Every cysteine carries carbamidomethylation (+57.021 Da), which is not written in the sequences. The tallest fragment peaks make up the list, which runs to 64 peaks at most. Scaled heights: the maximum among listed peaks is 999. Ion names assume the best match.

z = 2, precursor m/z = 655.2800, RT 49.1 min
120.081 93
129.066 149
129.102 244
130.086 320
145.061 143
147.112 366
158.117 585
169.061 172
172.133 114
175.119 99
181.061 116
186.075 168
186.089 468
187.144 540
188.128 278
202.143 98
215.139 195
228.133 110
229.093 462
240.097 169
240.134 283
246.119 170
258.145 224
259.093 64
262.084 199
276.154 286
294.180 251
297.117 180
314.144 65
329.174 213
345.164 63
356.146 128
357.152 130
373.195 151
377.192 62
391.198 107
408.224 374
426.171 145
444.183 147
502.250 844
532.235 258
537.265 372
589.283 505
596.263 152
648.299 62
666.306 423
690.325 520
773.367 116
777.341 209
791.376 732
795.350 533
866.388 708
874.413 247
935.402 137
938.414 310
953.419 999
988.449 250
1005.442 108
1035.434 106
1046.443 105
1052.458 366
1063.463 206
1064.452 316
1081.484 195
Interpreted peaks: y1 +K (147.11), y2 +F (294.18), y3 +N (408.22), y4 +E (537.27), y5 +E (666.31), y6 +E (795.35), y7 +A (866.39), y8 +S (953.42), y9 +Q (1081.48), b2 +[Carbamyl]-GQ (229.09), b3 +Q (357.15), b4 +S (444.18), y1-18 (129.10), y1-17 (130.09), y3-17 (391.20), y5-18 (648.30), y6-18 (777.34), y8-18 (935.40), y9-18 (1063.46), y9-17 (1064.45), y9-18^2 (532.24), y10-18^2 (596.26), b4-18 (426.17), EE internal (259.09), immonium F (120.08)
Candidates:
#1 [Carbamyl]-GQQSAEEENFK - secure
Modifications: carbamylation on the N-terminus
Chemical formula: C53H80N16O23
Calculated monoisotopic mass: 1308.5582 Da
Error: -9.7 ppm
Cleavages seen: 9 of 10
From protein: Mortality factor 4-like protein 2 (MORF4L2, Q15014)
Position in protein: 12-22
Taxon: Homo sapiens
Stretches of unproven order: G1-Q2

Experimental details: The specimen is from Homo sapiens. Sample details: run type: fraction series; strain: HEK293; material: cells; dose: 250 µg peptide; fraction: 01. Protease for the digest: trypsin. Spectra were acquired by HCD fragmentation.